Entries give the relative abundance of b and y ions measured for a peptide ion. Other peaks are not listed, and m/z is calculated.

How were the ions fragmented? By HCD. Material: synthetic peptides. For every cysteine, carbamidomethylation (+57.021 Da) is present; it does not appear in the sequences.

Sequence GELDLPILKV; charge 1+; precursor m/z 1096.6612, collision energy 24
246.181 3 y2
359.265 6 y3
415.182 5 b4
528.266 21 b5
569.402 100 y5
625.319 8 b6
682.486 58 y6
738.403 42 b7
797.513 4 y7
851.487 81 b8
979.582 28 b9

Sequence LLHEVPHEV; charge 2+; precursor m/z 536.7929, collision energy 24
227.175 5 b2
247.129 3 y2
364.234 14 b3
384.188 2 y3
413.732 12 b7^2
423.709 100 y7^2
478.253 35 b8^2
480.251 12 y8^2
481.241 15 y4
493.277 7 b4
580.309 6 y5
592.345 10 b5
689.398 2 b6
709.352 13 y6
826.457 6 b7
846.410 15 y7

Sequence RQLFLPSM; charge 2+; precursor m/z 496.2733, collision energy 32
150.058 14 y1
237.090 14 y2
334.143 39 y3
398.251 8 b3
545.319 39 b4
658.404 100 b5
755.456 2 b6
842.488 11 b7

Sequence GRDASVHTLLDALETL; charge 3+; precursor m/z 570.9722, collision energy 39
132.102 23 y1
214.130 1 b2
233.150 33 y2
329.157 2 b3
362.180 34 b7^2
412.704 74 b8^2
469.246 26 b9^2
487.226 4 b5
525.788 14 b10^2
583.302 100 b11^2
586.294 22 b6
618.820 26 b12^2
675.362 2 b13^2
723.353 10 b7
824.401 3 b8
937.485 2 b9
1165.596 3 b11
1236.633 1 b12

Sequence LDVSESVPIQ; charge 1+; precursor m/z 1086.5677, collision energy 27
147.076 15 y1
229.118 1 b2
260.160 4 y2
328.187 5 b3
357.213 100 y3
415.219 7 b4
456.282 7 y4
544.261 5 b5
631.293 14 b6
730.362 9 b7

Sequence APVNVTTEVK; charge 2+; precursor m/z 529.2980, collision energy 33
147.113 52 y1
169.097 56 b2
246.181 29 y2
268.166 14 b3
375.224 11 y3
382.208 12 b4
476.271 20 y4
481.277 10 b5
493.779 76 y9^2
577.319 52 y5
582.325 2 b6
676.388 27 y6
683.372 4 b7
790.430 100 y7
812.415 7 b8
889.499 56 y8
911.483 4 b9
986.552 5 y9

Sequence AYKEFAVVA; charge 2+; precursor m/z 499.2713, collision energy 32
189.123 69 y2
235.108 7 b2
355.679 3 b6^2
363.203 5 b3
405.213 5 b7^2
492.245 15 b4
639.314 18 b5
710.351 74 b6
809.419 100 b7

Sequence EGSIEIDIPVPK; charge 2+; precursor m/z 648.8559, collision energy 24
147.113 2 y1
187.071 4 b2
244.166 65 y2
274.103 18 b3
343.234 4 y3
387.187 9 b4
440.287 50 y4
455.766 2 y8^2
512.308 6 y9^2
516.230 13 b5
553.371 19 y5
555.824 3 y10^2
629.314 5 b6
668.398 61 y6
744.341 7 b7
781.482 83 y7
857.425 10 b8
910.524 100 y8
1023.608 17 y9
1053.546 11 b10
1110.641 6 y10
1167.662 2 y11